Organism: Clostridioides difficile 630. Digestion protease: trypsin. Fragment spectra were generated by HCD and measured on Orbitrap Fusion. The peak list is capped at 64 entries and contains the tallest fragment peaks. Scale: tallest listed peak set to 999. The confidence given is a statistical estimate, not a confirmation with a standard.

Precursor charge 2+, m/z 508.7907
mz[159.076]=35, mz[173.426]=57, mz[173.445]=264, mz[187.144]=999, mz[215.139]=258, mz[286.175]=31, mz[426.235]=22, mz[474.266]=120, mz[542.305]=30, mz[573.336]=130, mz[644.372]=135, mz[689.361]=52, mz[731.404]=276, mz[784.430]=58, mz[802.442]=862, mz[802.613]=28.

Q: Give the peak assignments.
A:
474.266,y4
573.336,y5 +V
644.372,y6 +A
731.404,y7 +S
802.442,y8 +A
215.139,b2 +TI
286.175,b3 +A
784.430,y8-H2O
426.235,b5-H2O
187.144,a2
159.076,AS internal

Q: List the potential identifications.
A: TIASAVGREI (almost certain)

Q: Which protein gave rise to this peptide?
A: 3-deoxy-D-arabino-heptulosonate 7-phosphate synthase (aroF1, Q187E1), residues 328 to 337.

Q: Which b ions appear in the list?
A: b2 and b3.

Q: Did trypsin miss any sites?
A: Yes, 1: after R8.

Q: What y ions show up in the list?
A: y4, y5, y6, y7 and y8.